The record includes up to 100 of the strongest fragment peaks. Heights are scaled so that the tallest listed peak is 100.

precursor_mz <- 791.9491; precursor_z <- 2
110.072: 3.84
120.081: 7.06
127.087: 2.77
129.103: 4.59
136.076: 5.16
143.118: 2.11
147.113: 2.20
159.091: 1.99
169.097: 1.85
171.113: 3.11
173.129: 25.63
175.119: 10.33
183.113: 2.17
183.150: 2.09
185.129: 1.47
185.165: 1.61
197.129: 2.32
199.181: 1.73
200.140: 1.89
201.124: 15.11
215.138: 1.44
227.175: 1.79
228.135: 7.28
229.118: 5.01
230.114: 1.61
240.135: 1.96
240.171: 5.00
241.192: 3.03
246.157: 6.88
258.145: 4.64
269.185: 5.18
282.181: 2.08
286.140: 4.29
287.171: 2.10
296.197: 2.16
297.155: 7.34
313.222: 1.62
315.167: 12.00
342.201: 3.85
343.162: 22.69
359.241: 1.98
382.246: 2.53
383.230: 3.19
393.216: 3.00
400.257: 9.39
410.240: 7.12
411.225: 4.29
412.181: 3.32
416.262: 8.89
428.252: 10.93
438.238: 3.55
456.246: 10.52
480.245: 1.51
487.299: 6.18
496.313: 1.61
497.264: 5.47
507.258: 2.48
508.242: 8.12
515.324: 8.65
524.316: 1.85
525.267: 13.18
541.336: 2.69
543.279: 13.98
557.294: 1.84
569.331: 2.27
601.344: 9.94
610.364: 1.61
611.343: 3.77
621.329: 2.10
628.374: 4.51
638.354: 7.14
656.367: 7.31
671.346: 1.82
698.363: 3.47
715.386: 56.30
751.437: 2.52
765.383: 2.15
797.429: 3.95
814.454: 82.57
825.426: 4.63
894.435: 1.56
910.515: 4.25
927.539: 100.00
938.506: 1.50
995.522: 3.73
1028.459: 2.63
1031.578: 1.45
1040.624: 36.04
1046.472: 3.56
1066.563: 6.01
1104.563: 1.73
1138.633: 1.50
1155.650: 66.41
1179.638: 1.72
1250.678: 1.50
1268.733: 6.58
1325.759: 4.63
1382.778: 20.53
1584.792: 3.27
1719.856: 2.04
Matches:
1. SLGGLDILVNNAGIAR	0.99
Modified residues: none | Elemental formula: C68H119N21O22 | Precursor mass error: -0.1 ppm | Share of listed intensity explained: 78% | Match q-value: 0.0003 | Order not fixed by the main ion series: S1-L2
Marked peaks:
- 175.119: y1
- 246.157: y2
- 359.241: y3
- 416.262: y4
- 487.299: y5
- 601.344: y6
- 715.386: y7
- 814.454: y8
- 927.539: y9
- 1040.624: y10
- 1155.650: y11
- 1268.733: y12
- 1325.759: y13
- 1382.778: y14
- 201.124: b2
- 258.145: b3
- 315.167: b4
- 428.252: b5
- 543.279: b6
- 656.367: b7
- 698.363: y7-NH3
- 797.429: y8-NH3
- 910.515: y9-NH3
- 1138.633: y11-NH3
- 183.113: b2-H2O
- 240.135: b3-H2O
- 297.155: b4-H2O
- 410.240: b5-H2O
- 525.267: b6-H2O
- 638.354: b7-H2O
- 751.437: b8-H2O
- 173.129: a2
- 287.171: a4
- 400.257: a5
- 143.118: internal-LG-CO
- 171.113: internal-LG
- 185.129: internal-IA
- 199.181: internal-IL-CO
- 227.175: internal-IL
- 228.135: internal-LGG
- 229.118: internal-LD
- 286.140: internal-GLD
- 342.201: internal-LDI
- 343.162: internal-GGLD

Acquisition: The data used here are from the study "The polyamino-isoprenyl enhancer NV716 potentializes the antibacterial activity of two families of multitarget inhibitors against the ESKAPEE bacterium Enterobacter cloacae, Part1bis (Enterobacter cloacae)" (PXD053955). The sample analysed here came from Enterobacter cloacae. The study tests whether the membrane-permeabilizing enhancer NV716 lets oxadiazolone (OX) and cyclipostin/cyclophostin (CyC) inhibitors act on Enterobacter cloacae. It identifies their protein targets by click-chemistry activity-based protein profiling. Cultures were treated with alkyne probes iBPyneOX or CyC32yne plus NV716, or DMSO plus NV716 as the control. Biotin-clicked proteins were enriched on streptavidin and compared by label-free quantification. The sample: strain: ATCC 23355; material: cell lysate; extract: streptavidin enrichment of click-labelled proteins. Protease used: trypsin. MS instrument: Q Exactive Plus. Fragment peaks have been charge-reduced to 1+ wherever their charge could be determined.